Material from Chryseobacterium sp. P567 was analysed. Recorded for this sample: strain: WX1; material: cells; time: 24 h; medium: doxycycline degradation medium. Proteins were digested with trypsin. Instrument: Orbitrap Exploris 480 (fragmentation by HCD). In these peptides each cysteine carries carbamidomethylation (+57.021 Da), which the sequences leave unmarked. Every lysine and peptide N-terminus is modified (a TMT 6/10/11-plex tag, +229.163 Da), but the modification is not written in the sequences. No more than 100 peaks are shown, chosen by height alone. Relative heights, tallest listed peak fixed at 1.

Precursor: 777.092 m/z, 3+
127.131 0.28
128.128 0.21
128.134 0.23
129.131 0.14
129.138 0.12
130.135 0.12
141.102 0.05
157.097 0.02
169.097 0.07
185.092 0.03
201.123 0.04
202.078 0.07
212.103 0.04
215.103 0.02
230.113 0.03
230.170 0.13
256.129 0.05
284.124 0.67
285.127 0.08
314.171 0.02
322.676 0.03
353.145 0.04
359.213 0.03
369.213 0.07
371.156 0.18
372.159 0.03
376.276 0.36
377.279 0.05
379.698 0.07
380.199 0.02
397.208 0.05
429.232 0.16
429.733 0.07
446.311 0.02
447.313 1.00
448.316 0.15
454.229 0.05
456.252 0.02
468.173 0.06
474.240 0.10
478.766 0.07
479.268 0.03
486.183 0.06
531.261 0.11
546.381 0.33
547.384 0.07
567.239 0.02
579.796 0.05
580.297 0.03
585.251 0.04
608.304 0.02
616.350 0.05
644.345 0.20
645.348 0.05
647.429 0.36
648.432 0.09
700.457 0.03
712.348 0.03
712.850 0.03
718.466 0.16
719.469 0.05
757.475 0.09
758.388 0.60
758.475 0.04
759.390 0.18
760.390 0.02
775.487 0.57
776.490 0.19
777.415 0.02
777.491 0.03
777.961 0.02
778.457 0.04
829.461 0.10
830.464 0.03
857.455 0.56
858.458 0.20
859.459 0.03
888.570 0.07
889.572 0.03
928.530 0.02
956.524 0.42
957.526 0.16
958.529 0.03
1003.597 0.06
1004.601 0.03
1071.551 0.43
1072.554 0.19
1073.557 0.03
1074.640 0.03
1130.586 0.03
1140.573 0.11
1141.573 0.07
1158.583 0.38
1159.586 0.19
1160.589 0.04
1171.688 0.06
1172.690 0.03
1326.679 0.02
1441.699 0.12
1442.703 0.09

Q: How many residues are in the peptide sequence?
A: Residue count: 19.

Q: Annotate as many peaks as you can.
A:
y1 +K 376.276
y2 +A 447.313
y3 +V 546.381
y4 +T 647.429
y5 +A 718.466
y6 +G 775.487
y7 +I 888.570
y8 +D 1003.597
y9 +A 1074.640
y10 +P 1171.688
b1 +E 359.213
b2 +N(+0.98) 474.240
b3 +G 531.261
b4 +I 644.345
b5 +N 758.388
b6 +V 857.455
b7 +V 956.524
b8 +D 1071.551
b9 +S 1158.583
b11 +PA 1326.679
b12 +D 1441.699
y5-H2O 700.457
y6-H2O 757.475
b9-H2O 1140.573
a4 616.350
a6 829.461
a7 928.530
a9 1130.586
internal PA-CO 141.102
internal SP-CO 157.097
internal PA 169.097
internal SP 185.092
internal TV 201.123
internal GAT-H2O 212.103
internal VD 215.103
internal GAT 230.113
internal SPA 256.129
internal PAD 284.124
internal VVD 314.171
internal DSPA 371.156
internal PADI 397.208
internal PADIG 454.229
tag ion 230.170
tag reporter 127.131
tag reporter 128.128
tag reporter 128.134
tag reporter 129.131
tag reporter 129.138
tag reporter 130.135
internal PAD isotope 285.127
internal DSPA isotope 372.159
y1 isotope 377.279
y2 isotope 448.316
y3 isotope 547.384
b4 isotope 645.348
y4 isotope 648.432
y5 isotope 719.469
y6-H2O isotope 758.475
b5 isotope 759.390
b5 2nd isotope 760.390
y6 isotope 776.490
y6 2nd isotope 777.491
a6 isotope 830.464
b6 isotope 858.458
b6 2nd isotope 859.459
y7 isotope 889.572
b7 isotope 957.526
b7 2nd isotope 958.529
y8 isotope 1004.601
b8 isotope 1072.554
b8 2nd isotope 1073.557
b9-H2O isotope 1141.573
b9 isotope 1159.586
b9 2nd isotope 1160.589
y10 isotope 1172.690
b12 isotope 1442.703

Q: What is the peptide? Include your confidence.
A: EN(+0.98)GINVVDSPADIGATVAK
Confidence in the match: 99%